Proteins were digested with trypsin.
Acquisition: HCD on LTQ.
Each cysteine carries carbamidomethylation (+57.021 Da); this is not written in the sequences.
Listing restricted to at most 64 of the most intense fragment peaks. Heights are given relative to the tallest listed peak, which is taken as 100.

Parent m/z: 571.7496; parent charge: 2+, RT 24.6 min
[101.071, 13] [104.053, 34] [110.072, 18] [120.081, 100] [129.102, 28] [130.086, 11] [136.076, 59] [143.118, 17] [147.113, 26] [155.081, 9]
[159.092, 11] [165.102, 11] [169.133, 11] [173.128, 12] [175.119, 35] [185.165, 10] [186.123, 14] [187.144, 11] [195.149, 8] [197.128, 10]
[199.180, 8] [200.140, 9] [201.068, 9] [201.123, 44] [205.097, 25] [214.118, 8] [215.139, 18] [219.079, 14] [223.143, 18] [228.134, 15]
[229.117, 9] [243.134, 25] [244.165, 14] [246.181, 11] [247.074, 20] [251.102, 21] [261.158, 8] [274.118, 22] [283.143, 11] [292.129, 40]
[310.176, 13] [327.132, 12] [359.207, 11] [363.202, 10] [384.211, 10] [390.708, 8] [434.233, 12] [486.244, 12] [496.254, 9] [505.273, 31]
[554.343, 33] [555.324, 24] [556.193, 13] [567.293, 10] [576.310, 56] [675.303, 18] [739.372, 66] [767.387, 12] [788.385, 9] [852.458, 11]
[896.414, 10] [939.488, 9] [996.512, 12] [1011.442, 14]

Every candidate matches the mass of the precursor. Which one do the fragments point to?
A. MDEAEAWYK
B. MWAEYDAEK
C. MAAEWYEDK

MDEAEAWYK, choice A.

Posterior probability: 0.90
Peak labels: 104.053 (Imm-M), 129.102 (y1-H2O), 130.086 (y1-NH3), 136.076 (Imm-Y), 147.113 (y1), 159.092 (Imm-W), 219.079 (a2), 247.074 (b2), 310.176 (y2), 496.254 (y3), 567.293 (y4), 896.414 (y7), 1011.442 (y8)